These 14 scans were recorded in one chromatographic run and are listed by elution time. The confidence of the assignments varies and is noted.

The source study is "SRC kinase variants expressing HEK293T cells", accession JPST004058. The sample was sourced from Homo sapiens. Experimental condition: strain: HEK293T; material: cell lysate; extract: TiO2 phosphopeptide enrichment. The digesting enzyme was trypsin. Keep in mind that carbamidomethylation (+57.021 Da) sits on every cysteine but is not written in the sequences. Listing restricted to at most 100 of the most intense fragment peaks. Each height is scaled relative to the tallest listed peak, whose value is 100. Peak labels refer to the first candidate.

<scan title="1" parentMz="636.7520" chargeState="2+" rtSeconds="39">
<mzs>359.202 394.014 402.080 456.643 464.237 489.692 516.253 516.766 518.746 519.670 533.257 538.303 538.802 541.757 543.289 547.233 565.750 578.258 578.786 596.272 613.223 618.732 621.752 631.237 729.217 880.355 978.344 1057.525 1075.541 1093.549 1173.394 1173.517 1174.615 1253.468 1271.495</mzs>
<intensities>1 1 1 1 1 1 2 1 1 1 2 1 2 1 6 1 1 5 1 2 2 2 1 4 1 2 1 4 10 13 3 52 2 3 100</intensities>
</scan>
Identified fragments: no assignments
Peptide matches: no peptide assigned
Measured neutral mass: 1271.489 Da

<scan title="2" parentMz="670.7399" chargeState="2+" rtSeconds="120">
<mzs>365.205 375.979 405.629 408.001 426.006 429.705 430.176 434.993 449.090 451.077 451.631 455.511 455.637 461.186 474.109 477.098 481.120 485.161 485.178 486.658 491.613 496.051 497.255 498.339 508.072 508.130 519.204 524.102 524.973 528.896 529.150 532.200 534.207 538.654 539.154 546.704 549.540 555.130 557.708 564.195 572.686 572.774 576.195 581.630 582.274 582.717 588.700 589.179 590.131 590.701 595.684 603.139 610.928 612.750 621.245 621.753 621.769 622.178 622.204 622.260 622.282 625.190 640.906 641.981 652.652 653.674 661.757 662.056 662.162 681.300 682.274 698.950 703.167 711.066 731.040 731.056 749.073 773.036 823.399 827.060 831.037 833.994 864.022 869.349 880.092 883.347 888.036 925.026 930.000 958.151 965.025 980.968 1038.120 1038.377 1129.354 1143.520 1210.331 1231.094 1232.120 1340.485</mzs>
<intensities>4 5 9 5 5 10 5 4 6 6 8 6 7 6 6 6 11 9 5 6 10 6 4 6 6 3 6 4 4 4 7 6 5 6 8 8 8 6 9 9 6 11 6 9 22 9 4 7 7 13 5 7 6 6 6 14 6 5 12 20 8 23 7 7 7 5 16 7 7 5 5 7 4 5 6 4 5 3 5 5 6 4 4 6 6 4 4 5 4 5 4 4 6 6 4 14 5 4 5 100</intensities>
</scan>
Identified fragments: no assignments
Peptide matches: unidentified
Measured neutral mass: 1339.465 Da

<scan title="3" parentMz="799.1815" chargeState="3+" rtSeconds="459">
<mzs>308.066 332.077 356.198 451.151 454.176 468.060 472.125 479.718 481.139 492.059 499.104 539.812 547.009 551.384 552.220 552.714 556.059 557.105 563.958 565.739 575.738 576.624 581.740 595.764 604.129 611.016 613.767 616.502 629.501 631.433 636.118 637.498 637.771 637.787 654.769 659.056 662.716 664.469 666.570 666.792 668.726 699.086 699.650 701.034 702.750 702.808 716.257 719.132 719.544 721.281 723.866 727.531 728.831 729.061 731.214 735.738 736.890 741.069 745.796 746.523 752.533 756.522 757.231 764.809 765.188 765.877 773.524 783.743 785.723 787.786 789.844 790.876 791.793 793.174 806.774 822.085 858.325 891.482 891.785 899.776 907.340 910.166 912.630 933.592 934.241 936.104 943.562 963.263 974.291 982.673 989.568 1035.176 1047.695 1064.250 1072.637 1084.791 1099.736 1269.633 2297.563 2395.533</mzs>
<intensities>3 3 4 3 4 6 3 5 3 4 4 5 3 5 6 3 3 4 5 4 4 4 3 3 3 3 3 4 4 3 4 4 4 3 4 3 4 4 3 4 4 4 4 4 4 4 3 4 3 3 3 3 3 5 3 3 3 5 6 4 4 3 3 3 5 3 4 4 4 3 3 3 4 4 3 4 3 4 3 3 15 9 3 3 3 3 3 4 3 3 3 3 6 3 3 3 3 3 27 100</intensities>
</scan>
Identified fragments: no assignments
Peptide matches: unidentified
Measured neutral mass: 2394.523 Da

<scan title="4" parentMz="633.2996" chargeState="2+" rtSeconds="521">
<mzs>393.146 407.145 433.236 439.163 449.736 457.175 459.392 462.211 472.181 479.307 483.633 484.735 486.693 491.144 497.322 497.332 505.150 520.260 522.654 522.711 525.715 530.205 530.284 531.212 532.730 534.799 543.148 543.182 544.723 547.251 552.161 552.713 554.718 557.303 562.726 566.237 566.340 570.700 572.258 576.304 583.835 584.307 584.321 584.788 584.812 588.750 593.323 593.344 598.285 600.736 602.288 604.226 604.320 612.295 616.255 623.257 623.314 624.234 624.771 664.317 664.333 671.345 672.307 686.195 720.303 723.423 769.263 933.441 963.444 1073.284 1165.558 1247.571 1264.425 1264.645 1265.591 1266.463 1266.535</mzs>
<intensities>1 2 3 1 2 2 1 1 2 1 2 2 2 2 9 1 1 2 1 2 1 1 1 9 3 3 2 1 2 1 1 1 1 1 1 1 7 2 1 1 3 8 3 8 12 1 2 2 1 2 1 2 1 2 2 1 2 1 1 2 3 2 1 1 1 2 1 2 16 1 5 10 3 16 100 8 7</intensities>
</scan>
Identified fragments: 547.251 is y5 | 604.320 is b6 | 963.444 is b9 | 1265.591 is parent
Peptide matches:
- KSSTSIDEDAGR (0.30)
Measured neutral mass: 1264.585 Da

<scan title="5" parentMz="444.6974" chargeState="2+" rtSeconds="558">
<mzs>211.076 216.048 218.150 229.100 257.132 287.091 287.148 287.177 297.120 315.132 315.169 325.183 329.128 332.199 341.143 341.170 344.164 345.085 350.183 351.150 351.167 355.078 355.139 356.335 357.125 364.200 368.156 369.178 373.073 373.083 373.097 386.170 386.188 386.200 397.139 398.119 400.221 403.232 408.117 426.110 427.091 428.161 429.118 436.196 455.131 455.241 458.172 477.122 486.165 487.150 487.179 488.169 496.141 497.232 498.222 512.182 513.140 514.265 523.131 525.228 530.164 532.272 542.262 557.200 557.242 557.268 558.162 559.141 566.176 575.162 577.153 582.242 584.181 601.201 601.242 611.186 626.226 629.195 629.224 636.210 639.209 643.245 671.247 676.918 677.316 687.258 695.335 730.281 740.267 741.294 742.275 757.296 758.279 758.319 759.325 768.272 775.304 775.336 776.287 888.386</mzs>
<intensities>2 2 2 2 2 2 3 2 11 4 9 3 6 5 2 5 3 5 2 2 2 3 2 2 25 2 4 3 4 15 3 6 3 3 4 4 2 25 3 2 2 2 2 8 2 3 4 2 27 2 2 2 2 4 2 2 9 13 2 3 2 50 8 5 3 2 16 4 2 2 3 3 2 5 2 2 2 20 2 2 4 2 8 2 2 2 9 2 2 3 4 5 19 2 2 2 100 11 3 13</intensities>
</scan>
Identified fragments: no assignments
Peptide matches: no peptide assigned
Measured neutral mass: 887.380 Da

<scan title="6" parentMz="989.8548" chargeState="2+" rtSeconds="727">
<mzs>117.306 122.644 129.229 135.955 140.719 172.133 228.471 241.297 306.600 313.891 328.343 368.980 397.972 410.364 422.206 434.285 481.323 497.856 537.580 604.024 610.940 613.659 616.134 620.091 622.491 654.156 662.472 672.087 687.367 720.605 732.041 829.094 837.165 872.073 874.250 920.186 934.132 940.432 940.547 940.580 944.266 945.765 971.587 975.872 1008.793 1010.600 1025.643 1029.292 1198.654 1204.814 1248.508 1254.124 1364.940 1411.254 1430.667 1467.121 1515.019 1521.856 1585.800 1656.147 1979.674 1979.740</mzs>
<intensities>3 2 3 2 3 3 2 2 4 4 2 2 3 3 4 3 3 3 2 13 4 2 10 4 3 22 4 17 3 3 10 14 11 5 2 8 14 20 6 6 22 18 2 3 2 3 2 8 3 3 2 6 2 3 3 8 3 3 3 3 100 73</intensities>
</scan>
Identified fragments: no assignments
Peptide matches: none found
Measured neutral mass: 1977.695 Da

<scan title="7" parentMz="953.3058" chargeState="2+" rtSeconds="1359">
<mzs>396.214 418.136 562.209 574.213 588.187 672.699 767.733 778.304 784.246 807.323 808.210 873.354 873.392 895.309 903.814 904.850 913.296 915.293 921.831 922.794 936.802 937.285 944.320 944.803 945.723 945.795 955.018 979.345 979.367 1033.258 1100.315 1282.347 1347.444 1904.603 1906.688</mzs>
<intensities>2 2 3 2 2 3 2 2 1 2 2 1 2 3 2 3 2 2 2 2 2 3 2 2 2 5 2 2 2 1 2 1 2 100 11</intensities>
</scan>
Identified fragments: no assignments
Peptide matches: no peptide assigned
Measured neutral mass: 1904.597 Da

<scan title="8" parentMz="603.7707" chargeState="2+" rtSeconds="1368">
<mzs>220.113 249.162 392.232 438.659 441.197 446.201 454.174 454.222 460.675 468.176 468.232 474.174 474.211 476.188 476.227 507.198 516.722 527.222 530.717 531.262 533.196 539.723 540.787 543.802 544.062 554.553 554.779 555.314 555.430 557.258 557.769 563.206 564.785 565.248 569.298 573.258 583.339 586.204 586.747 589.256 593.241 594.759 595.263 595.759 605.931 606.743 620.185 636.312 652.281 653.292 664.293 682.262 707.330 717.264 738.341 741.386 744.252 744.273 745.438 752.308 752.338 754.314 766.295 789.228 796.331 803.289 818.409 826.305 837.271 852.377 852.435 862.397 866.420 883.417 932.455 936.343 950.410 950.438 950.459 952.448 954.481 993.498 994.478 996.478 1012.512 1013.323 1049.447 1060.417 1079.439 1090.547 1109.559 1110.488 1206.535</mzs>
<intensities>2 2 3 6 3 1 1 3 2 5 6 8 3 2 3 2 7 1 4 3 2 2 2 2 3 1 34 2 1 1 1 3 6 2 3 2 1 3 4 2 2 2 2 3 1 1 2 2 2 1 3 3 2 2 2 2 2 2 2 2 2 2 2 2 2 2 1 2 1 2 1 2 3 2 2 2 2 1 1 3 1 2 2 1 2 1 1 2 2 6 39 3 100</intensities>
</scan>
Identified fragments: no assignments
Peptide matches: unassigned
Measured neutral mass: 1205.527 Da

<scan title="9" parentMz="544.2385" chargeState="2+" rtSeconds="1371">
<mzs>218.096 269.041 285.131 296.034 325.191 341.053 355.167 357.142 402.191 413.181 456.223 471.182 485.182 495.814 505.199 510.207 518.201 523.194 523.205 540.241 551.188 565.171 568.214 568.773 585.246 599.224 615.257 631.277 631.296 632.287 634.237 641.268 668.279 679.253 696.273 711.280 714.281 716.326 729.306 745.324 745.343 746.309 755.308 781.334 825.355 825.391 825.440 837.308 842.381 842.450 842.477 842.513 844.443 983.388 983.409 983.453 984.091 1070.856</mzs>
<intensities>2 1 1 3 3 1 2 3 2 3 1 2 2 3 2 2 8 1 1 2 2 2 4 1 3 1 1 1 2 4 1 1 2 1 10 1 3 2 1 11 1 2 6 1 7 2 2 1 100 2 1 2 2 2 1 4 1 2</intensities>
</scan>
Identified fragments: no assignments
Peptide matches: no peptide assigned
Measured neutral mass: 1086.462 Da

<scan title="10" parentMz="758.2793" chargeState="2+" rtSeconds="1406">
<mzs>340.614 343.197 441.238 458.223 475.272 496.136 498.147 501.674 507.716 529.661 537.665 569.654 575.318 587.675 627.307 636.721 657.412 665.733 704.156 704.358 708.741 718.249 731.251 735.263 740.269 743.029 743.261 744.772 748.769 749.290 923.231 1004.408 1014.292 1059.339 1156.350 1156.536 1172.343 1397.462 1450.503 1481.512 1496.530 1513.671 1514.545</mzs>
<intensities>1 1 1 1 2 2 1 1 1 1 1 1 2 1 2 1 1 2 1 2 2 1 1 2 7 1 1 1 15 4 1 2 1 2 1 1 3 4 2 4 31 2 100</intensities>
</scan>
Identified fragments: no assignments
Peptide matches: no confident match
Measured neutral mass: 1514.544 Da

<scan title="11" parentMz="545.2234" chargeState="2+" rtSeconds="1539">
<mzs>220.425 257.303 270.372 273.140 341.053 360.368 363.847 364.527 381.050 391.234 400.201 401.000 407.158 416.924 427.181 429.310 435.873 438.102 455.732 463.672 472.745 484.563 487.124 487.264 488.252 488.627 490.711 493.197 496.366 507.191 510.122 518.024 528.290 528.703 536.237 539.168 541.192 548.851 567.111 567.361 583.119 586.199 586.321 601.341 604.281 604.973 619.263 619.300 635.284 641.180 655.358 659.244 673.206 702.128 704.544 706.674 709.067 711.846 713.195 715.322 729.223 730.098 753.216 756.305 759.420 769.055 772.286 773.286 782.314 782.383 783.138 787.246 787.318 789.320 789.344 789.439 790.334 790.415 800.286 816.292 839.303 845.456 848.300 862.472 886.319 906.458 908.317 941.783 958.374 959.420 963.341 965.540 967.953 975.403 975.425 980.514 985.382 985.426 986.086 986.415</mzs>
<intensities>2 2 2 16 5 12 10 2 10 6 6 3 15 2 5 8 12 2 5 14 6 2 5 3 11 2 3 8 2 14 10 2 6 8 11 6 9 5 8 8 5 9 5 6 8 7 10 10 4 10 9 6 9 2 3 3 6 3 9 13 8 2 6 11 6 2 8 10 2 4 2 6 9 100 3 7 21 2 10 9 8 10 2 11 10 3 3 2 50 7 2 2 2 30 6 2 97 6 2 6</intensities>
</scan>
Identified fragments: no assignments
Peptide matches: no peptide assigned
Measured neutral mass: 1088.432 Da

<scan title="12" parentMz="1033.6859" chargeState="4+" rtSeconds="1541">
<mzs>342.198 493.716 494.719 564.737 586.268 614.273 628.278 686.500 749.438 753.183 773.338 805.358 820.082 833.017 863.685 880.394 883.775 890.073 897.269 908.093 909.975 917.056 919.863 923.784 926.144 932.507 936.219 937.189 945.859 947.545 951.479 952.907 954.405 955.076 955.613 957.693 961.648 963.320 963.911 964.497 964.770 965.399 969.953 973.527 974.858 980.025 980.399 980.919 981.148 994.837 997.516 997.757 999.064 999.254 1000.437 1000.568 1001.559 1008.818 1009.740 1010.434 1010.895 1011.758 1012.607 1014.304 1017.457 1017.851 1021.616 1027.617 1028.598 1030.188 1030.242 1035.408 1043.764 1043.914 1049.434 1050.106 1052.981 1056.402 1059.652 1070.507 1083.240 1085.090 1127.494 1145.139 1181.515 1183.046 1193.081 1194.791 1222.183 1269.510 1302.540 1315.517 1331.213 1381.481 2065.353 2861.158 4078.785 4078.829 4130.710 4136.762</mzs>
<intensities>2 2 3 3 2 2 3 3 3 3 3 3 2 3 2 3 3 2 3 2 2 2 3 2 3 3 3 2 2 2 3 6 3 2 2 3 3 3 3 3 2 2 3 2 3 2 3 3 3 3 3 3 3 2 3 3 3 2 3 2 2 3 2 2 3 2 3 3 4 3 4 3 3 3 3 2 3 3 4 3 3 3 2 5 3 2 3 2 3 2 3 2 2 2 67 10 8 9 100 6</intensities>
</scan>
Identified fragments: no assignments
Peptide matches: unknown
Measured neutral mass: 4130.714 Da

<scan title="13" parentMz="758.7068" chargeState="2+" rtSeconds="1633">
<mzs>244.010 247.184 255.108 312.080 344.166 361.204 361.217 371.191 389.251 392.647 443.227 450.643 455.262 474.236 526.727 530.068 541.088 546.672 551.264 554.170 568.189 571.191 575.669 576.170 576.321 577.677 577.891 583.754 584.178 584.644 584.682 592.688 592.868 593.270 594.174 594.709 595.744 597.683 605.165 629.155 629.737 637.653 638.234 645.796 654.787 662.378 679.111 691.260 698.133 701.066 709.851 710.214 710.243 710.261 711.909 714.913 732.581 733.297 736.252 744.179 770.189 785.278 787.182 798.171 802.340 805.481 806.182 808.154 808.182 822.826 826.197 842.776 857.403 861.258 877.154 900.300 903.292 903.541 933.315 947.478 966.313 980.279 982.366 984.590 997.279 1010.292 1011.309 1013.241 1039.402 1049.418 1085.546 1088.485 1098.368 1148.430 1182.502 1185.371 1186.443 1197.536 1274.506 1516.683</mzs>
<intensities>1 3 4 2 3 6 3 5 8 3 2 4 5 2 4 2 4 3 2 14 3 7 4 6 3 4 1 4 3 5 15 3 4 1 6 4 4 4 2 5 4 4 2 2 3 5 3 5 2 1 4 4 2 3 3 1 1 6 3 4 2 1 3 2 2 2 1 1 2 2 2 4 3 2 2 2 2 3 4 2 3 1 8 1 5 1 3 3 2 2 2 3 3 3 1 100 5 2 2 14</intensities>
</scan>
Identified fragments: no assignments
Peptide matches: unknown
Measured neutral mass: 1515.399 Da

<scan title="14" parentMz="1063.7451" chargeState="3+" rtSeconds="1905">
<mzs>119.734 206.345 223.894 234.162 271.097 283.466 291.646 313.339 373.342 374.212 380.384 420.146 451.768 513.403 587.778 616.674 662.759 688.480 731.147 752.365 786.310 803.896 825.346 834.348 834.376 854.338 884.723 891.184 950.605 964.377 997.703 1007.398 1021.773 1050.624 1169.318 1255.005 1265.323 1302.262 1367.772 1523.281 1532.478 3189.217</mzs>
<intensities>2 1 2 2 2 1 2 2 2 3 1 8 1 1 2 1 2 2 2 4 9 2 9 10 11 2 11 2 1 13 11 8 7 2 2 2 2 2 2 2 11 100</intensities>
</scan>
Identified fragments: no assignments
Peptide matches: no reliable match
Measured neutral mass: 3188.213 Da